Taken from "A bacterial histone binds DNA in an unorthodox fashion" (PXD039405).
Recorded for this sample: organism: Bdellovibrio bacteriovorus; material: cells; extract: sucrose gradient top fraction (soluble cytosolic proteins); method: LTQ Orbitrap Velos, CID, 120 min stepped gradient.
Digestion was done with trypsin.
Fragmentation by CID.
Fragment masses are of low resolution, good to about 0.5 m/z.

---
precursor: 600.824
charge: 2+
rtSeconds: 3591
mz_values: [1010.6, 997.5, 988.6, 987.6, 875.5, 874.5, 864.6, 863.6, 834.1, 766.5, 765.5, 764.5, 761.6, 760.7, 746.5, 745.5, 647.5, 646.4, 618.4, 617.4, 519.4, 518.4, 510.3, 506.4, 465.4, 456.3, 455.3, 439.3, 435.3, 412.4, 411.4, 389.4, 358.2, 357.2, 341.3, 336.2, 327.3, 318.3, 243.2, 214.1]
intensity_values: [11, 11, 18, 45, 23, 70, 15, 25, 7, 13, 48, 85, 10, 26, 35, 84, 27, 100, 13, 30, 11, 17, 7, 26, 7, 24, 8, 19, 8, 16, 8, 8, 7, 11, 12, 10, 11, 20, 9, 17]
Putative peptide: VNLEVYAAHGK [99%]
Mods: none
Chemical formula: C54H85N15O16
Monoisotopic mass: 1199.6299 Da
Matched intensity: 55%
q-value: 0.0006
Neutral mass: 1199.633 Da
Assigned peaks: y6 = 646.4, y7 = 745.5, y8 = 874.5, y9 = 987.6, y7 iso1 = 746.5, y6 iso1 = 647.5, b4 = 456.3, y8 iso1 = 875.5, b4-17 = 439.3, y9 iso1 = 988.6, b2 = 214.1, y4 = 412.4, y3 = 341.3, b3 = 327.3, b9 = 997.5, y5-18 = 465.4